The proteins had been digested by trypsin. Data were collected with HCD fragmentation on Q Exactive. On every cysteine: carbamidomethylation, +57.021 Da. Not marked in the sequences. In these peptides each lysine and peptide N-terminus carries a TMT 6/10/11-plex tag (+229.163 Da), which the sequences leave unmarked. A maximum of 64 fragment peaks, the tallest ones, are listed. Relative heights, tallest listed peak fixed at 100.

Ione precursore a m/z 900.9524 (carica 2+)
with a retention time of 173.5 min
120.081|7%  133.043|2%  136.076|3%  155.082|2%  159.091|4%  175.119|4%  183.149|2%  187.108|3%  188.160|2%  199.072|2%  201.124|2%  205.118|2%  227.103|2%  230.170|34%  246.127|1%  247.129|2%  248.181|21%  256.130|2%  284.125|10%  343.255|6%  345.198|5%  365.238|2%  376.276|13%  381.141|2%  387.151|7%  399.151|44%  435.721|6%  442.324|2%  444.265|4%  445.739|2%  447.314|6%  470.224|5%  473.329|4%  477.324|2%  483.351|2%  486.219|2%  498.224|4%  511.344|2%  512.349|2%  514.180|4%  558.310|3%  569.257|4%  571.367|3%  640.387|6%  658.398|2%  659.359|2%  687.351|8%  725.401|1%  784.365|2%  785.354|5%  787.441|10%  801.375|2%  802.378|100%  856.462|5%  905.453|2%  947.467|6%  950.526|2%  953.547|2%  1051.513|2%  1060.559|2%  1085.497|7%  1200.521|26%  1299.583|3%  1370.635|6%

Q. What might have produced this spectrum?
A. {"DVNEDPGEDVALLSV": 0.99}

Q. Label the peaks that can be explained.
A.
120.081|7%[n/a]  133.043|2%[n/a]  136.076|3%[n/a]  155.082|2%[n/a]  159.091|4%[n/a]  175.119|4%[n/a]  183.149|2%[n/a]  187.108|3%[y2-H2O]  188.160|2%[n/a]  199.072|2%[n/a]  201.124|2%[n/a]  205.118|2%[y2]  227.103|2%[n/a]  230.170|34%[intact tag]  246.127|1%[n/a]  247.129|2%[n/a]  248.181|21%[n/a]  256.130|2%[n/a]  284.125|10%[int(PGE)]  343.255|6%[n/a]  345.198|5%[b1]  365.238|2%[n/a]  376.276|13%[n/a]  381.141|2%[n/a]  387.151|7%[n/a]  399.151|44%[int(EDPG)]  435.721|6%[n/a]  442.324|2%[n/a]  444.265|4%[b2]  445.739|2%[n/a]  447.314|6%[n/a]  470.224|5%[n/a]  473.329|4%[n/a]  477.324|2%[n/a]  483.351|2%[n/a]  486.219|2%[n/a]  498.224|4%[int(PGEDV)]  511.344|2%[n/a]  512.349|2%[n/a]  514.180|4%[n/a]  558.310|3%[b3]  569.257|4%[int(PGEDVA)]  571.367|3%[n/a]  640.387|6%[n/a]  658.398|2%[n/a]  659.359|2%[a4]  687.351|8%[b4]  725.401|1%[n/a]  784.365|2%[b5-H2O]  785.354|5%[b5-NH3]  787.441|10%[n/a]  801.375|2%[n/a]  802.378|100%[b5]  856.462|5%[n/a]  905.453|2%[n/a]  947.467|6%[n/a]  950.526|2%[n/a]  953.547|2%[n/a]  1051.513|2%[n/a]  1060.559|2%[n/a]  1085.497|7%[b8]  1200.521|26%[b9]  1299.583|3%[b10]  1370.635|6%[b11]

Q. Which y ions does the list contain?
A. y2.

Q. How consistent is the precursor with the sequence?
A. m/z (calc) = 900.9569; error = -5.0 ppm.

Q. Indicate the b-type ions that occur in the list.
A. b1, b2, b3, b4, b5, b8, b9, b10 and b11.